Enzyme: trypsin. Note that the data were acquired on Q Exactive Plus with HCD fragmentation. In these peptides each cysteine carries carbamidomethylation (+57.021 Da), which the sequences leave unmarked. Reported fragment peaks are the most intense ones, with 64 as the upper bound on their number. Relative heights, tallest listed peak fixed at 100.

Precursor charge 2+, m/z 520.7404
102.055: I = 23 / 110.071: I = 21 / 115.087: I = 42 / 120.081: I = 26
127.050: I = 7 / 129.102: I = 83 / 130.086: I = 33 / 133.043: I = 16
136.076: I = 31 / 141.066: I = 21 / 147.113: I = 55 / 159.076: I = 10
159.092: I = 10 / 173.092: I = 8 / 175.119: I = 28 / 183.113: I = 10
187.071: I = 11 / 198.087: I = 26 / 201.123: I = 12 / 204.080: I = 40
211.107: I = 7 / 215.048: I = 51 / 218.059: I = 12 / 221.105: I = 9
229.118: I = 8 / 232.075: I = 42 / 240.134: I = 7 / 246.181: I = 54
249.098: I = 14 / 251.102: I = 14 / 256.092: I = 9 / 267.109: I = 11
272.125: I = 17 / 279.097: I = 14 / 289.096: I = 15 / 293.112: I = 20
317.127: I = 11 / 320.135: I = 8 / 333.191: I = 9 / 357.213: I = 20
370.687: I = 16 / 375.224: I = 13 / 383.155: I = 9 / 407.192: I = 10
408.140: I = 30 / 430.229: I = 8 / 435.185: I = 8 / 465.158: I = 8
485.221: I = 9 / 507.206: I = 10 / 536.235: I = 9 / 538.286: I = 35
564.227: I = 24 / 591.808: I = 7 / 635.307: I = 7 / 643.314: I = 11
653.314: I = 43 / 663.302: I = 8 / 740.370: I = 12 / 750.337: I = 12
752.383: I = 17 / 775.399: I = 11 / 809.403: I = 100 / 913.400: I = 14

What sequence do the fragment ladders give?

Precursor at m/z 520.7404 and 2+, hence neutral mass 1039.466 Da.

The y ladder begins at 19.018 (water plus a proton) and is read from the C-terminus:
y1 147.113: +128.095 = K
y2 246.181: +99.068 = V
y3 375.224: +129.043 = E
y4 538.286: +163.062 = Y
y5 653.314: +115.028 = D
y6 752.383: +99.069 = V
y7 809.403: +57.020 = G
From: last y ion; to: whole peptide (MH+); difference: 231.07 = a gap, perhaps A + C(+57.02)

The b ladder begins at 1.007 (a proton) and is read from the N-terminus:
b2 232.075: +231.068 = a gap, perhaps A + C(+57.02)
b3 289.096: +57.021 = G

Partial sequence: [231.068 Da]GVDYEVK.

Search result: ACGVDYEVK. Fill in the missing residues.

231.068 Da is AC[Carbamidomethyl], whose residues add up to 231.068.
The whole peptide comes to 1039.464 Da, against 1039.466 measured.

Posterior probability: 99%
Fragment matches: 102.055 E immonium | 129.102 y1-H2O | 130.086 y1-NH3 | 133.043 C(cam) immonium | 136.076 Y immonium | 147.113 y1 | 204.080 a2 | 232.075 b2 | 246.181 y2 | 272.125 internal GVD | 289.096 b3 | 317.127 internal CGV | 357.213 y3-H2O | 375.224 y3 | 408.140 internal DYE | 435.185 internal GVDY | 485.221 y8^2 | 507.206 internal VDYE | 538.286 y4 | 635.307 y5-H2O | 653.314 y5 | 752.383 y6 | 809.403 y7